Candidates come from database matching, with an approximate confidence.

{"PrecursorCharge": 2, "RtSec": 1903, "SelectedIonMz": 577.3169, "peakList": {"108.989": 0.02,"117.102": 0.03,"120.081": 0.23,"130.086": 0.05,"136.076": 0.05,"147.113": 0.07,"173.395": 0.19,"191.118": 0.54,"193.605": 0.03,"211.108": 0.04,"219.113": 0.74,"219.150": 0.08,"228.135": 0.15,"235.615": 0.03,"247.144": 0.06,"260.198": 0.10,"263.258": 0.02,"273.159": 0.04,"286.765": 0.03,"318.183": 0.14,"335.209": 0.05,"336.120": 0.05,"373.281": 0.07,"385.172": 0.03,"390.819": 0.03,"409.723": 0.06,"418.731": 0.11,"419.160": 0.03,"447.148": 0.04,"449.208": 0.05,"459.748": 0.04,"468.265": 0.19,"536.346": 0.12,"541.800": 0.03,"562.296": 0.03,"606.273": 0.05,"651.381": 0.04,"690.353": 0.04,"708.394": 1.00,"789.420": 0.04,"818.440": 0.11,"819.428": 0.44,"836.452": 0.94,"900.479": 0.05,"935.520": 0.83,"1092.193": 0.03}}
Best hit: AFVQGDYLLK
ID confidence: 99%
Modifications: none
Molecular formula: C55H84N12O15
Theoretical neutral mass: 1152.6179 Da
Error: +1.2 ppm
Share of listed intensity explained: 88%
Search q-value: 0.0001
Species: Ferrimicrobium acidiphilum
Order not shown by the fragments: G5-D6
Fragment matches:
y1: 147.11
y2: 260.20
y3: 373.28
y4: 536.35
y6: 708.39
y7: 836.45
y7^2: 418.73
y8: 935.52
y8^2: 468.27
y9^2: 541.80
b2: 219.11
b3: 318.18
y1-17: 130.09
y7-18: 818.44
y7-17: 819.43
y7-18^2: 409.72
y8-17^2: 459.75
a2: 191.12
int FV-28: 219.15
int VQ: 228.14
int FV: 247.14
int GDY: 336.12
int GDYL: 449.21
imm(F): 120.08
imm(Y): 136.08

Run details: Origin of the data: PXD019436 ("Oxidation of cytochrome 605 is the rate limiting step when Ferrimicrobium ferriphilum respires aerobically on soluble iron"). The analysed material came from Ferrimicrobium acidiphilum DSM 19497. Sample details: run type: fraction series; strain: DSM 19497; material: cells; fraction: basic reverse phase fraction 11. The digest was prepared with trypsin. The spectra come from Orbitrap Fusion, and fragmentation was by HCD.